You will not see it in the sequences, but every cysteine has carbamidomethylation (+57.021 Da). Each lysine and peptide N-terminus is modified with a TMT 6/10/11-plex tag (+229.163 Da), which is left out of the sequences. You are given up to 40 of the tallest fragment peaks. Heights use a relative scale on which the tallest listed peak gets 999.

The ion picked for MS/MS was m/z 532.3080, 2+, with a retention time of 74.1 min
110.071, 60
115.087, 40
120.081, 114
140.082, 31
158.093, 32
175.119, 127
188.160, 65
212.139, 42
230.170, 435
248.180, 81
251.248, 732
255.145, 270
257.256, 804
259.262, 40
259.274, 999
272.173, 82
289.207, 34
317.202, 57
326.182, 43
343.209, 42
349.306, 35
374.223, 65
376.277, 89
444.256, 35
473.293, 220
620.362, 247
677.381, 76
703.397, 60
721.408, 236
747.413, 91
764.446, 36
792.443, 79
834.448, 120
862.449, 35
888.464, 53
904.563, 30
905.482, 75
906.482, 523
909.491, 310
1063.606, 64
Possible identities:
#1 SGVFTAPR	99%
Chemical formula: C45[13C]4H79N12[15N]O13
Theoretical neutral mass: 1062.6025 Da
Explained intensity: 36%
Neutral mass: 1062.601 Da
Order not fixed by the main ion series: none
Peak annotations: 230.170 -> whole tag, 255.145 -> y2-NH3, 620.362 -> b4, 721.408 -> b5, 473.293 -> b3, 175.119 -> y1, 120.081 -> imm F, 747.413 -> y7, 272.173 -> y2, 792.443 -> b6, 374.223 -> b2, 1063.606 -> precursor, 703.397 -> b5-H2O, 317.202 -> b1, 326.182 -> y3-NH3, 343.209 -> y3, 764.446 -> a6, 444.256 -> y4, 289.207 -> a1, 158.093 -> y1-NH3

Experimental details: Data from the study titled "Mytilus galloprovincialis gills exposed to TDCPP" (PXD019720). Taxon: Mytilus galloprovincialis. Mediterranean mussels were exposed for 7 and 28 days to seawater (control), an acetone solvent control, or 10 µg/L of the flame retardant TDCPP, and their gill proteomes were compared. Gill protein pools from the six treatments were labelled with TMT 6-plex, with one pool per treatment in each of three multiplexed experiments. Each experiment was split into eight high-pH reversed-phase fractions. Sample conditions: run type: fraction series; material: gills; mixed conditions: control, solvent control (acetone) and TDCPP 10 µg/L at 7 and 28 days; extract: high pH reversed-phase peptide fraction; fraction: fraction 6. Digestion: trypsin. Acquisition instrument: LTQ Orbitrap Elite.